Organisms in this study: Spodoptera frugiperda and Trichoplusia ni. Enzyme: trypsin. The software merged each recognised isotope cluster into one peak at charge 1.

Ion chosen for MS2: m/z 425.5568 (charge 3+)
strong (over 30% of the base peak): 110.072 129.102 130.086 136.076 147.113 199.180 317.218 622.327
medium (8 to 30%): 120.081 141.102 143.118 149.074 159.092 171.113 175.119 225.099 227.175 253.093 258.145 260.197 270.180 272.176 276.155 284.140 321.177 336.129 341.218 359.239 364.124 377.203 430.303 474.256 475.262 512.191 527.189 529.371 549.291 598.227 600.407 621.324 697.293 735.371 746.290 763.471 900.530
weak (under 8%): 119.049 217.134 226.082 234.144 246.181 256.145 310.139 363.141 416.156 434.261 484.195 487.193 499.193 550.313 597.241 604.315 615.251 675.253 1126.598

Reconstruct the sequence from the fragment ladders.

Given a precursor m/z of 425.5568 and a charge of 3+, the neutral mass equals 1273.649 Da.

The y ions, taken from the C-terminus, build up from water plus a proton (19.018):
y1 147.113: +128.095 = K
y2 260.197: +113.084 = L/I
y3 317.218: +57.021 = G
y4 430.303: +113.085 = L/I
y5 529.371: +99.068 = V
y6 600.407: +71.036 = A
y7 763.471: +163.064 = Y
y8 900.530: +137.059 = H
Whole peptide (MH+) minus the last y ion: 374.13 = a stretch that the mass alone does not identify

From a start of one proton (1.007), the b ions read from the N-terminal end:
b 512.191: +511.184 = a stretch that the mass alone does not identify
b 675.253: +163.062 = Y
b 746.290: +71.037 = A

Combined: [374.13 Da]HYAVLGLK. These steps give only the mass of each gap. Read L as L or I.

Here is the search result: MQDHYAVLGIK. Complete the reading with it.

Gap 374.13 -> MQD (374.126)
Its calculated mass is 1273.649 Da, and the precursor gives 1273.649.

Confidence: 99%
What each peak is: Imm-H at 110.072, y1-H2O at 129.102, y1-NH3 at 130.086, Imm-Y at 136.076, int(AV-CO) at 143.118, y1 at 147.113, int(AV) at 171.113, int(DH-CO) at 225.099, int(DH) at 253.093, y2 at 260.197, int(VLG) at 270.180, y3 at 317.218, int(AVLG) at 341.218, int(DHY) at 416.156, y4 at 430.303, a4 at 484.195, int(DHYA) at 487.193, b4 at 512.191, y5 at 529.371, y6 at 600.407, b5 at 675.253, b6 at 746.290, y7 at 763.471, y8 at 900.530, y10-NH3 at 1126.598